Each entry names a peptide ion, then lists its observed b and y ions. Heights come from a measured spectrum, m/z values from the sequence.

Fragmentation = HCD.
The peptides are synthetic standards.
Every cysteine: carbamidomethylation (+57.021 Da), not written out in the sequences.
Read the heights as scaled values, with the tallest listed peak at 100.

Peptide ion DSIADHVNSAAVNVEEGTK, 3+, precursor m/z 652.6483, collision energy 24
(776.378 100) "y7"
(1081.491 56) "b11"
(875.447 38) "y8"
(541.249 35) "b11 2+"
(563.267 35) "y5"
(946.484 35) "y9"
(820.897 34) "y16 2+"
(662.336 31) "y6"
(505.731 25) "b10 2+"
(877.439 19) "y17 2+"
(1010.454 18) "b10"
(470.212 16) "b9 2+"
(438.227 15) "y8 2+"
(939.417 10) "b9"
(434.225 8) "y4"
(203.066 8) "b2"
(147.113 8) "y1"
(590.783 8) "b12 2+"
(697.339 8) "b14 2+"
(388.693 7) "y7 2+"
(1180.559 7) "b12"
(852.385 7) "b8"
(738.342 6) "b7"
(305.182 6) "y3"
(647.805 5) "b13 2+"
(473.746 5) "y9 2+"
(1017.521 4) "y10"
(785.379 4) "y15 2+"
(316.150 4) "b3"
(639.273 3) "b6"
(1104.553 3) "y11"
(248.160 2) "y2"
(552.780 2) "y11 2+"
(387.187 2) "b4"
(426.696 2) "b8 2+"

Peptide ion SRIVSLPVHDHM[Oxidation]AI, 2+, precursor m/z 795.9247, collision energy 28
(730.377 100) "b13 2+"
(694.859 85) "b12 2+"
(1104.616 64) "b10"
(656.409 56) "b6"
(621.341 50) "b11 2+"
(935.440 38) "y8"
(989.589 34) "b9"
(852.530 29) "b8"
(487.233 26) "y4"
(602.260 25) "y5"

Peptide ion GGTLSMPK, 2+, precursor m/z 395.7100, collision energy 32
(244.166 100) "y2"
(462.238 35) "y4"
(147.113 18) "y1"
(575.322 17) "y5"
(375.206 10) "y3"
(216.098 9) "b3"
(115.050 5) "b2"
(676.370 3) "y6"
(288.165 2) "y5 2+"
(416.214 1) "b5"

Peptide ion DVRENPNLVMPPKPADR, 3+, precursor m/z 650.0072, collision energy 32
(780.436 100) "y7"
(390.722 76) "y7 2+"
(469.738 40) "b8 2+"
(683.383 37) "y6"
(825.385 34) "b7"
(413.196 33) "b7 2+"
(938.469 33) "b8"
(911.477 30) "y8"
(1037.537 20) "b9"
(458.236 20) "y4"
(175.119 19) "y1"
(614.289 18) "b5"
(1168.578 15) "b10"
(456.242 12) "y8 2+"
(1010.545 11) "y9"
(342.195 9) "y6 2+"
(519.272 6) "b9 2+"
(586.331 4) "y5"
(356.175 4) "b6 2+"
(505.776 2) "y9 2+"
(293.669 2) "y5 2+"
(500.246 2) "b4"
(215.103 1) "b2"
(887.451 1) "b16 2+"
(371.204 1) "b3"
(307.648 1) "b5 2+"
(181.095 1) "y3 2+"
(584.793 1) "b10 2+"
(1123.629 1) "y10"
(745.893 1) "b13 2+"
(290.146 1) "y2"
(667.866 1) "y12 2+"
(619.340 1) "y11 2+"

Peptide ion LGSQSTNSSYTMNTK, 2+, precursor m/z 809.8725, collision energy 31
(1233.542 100) "y11"
(594.292 96) "y5"
(362.203 86) "y3"
(931.419 80) "y8"
(493.244 79) "y4"
(844.387 71) "y7"
(1146.510 69) "y10"
(1045.462 66) "y9"
(171.113 64) "b2"
(757.355 52) "y6"
(248.160 50) "y2"
(258.145 24) "b3"
(147.113 24) "y1"
(473.235 13) "b5"
(386.203 12) "b4"
(1505.654 8) "y14"
(775.358 4) "b8"
(1361.600 4) "y12"
(1448.632 3) "y13"
(574.283 3) "b6"
(1126.501 2) "b11"
(617.274 2) "y11 2+"
(724.820 2) "y13 2+"

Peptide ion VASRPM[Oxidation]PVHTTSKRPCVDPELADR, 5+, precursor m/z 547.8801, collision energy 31
(679.344 100) "b18 3+"
(474.267 96) "y4"
(361.183 92) "y3"
(754.709 62) "b20 3+"
(755.387 52) "b7"
(700.362 34) "y6"
(658.334 34) "b6"
(175.119 31) "y1"
(711.695 24) "b19 3+"
(350.685 23) "y6 2+"
(603.310 17) "y5"
(290.146 16) "y2"
(664.325 13) "y11 2+"
(171.113 12) "b2"
(641.001 11) "b17 3+"
(237.637 8) "y4 2+"
(822.412 8) "y14 2+"
(872.936 8) "y15 2+"
(546.785 7) "b10 2+"
(728.372 7) "y12 2+"
(496.261 7) "b9 2+"
(1018.512 7) "b18 2+"
(607.979 6) "b16 3+"

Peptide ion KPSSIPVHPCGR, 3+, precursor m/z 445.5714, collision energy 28
(489.224 100) "y4"
(603.806 83) "y11 2+"
(822.404 53) "y7"
(411.706 36) "y7 2+"
(709.424 33) "b7"
(245.116 29) "y4 2+"
(555.280 29) "y10 2+"
(626.283 19) "y5"
(423.745 17) "b8 2+"
(313.645 16) "y5 2+"
(513.303 13) "b5"
(175.119 11) "y1"
(226.155 9) "b2"
(511.764 9) "y9 2+"
(157.097 6) "b3 2+"
(1022.520 4) "y9"
(468.248 4) "y8 2+"
(392.171 3) "y3"

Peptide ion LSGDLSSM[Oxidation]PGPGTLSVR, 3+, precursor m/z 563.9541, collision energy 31
(729.425 100) "y7"
(883.500 91) "y9"
(201.123 71) "b2"
(807.355 47) "b8"
(373.172 43) "b4"
(442.253 40) "y9 2+"
(175.119 32) "y1"
(486.256 19) "b5"
(361.219 18) "y3"
(632.373 13) "y6"
(365.216 13) "y7 2+"
(660.320 13) "b7"
(573.288 8) "b6"
(474.303 6) "y4"
(258.145 6) "b3"
(274.187 5) "y2"
(1117.567 5) "y11"
(659.345 5) "y13 2+"
(1416.667 4) "b15"

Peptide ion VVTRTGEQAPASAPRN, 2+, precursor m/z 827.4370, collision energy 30
(761.410 100) "b15 2+"
(783.411 54) "y8"
(743.405 49) "b7"
(1268.659 45) "b13"
(712.374 44) "y7"
(911.469 43) "y9"
(386.215 37) "y3"
(1198.581 33) "y12"
(942.500 31) "b9"
(133.061 31) "y1"
(871.463 23) "b8"
(456.293 22) "b4"